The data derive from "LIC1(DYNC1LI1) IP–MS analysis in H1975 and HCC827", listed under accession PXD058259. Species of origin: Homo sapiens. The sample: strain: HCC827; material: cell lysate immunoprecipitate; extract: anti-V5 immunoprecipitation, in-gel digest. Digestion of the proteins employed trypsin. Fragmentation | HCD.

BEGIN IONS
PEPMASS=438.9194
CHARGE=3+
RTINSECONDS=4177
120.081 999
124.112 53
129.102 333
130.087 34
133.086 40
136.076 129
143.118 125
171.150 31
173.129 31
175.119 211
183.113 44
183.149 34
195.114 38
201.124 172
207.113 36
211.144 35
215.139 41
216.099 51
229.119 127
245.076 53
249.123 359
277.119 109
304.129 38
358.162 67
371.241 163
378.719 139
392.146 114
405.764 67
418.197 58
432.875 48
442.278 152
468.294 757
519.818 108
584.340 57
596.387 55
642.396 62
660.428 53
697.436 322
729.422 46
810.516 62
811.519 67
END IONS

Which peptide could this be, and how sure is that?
{"FEDIITKPPVR": "very strong, 99%"}

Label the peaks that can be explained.
ion	m/z
y1	175.12
y3	371.24
y4	468.29
y5	596.39
y6	697.44
y7	810.52
y7^2	405.76
y9^2	519.82
y10^2	584.34
b2	277.12
b3	392.15
a2	249.12
int. PP	195.11
int. DI-28	201.12
int. IT	215.14
int. DI	229.12
int. ED	245.08
int. EDI	358.16
imm F	120.08

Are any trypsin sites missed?
The peptide contains none.

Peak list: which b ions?
b2 and b3.

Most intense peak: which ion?
m/z 120.081 is due to imm F, that is, the immonium ion of phenylalanine.

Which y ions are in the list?
y1, y3, y4, y5, y6, y7, y9 and y10.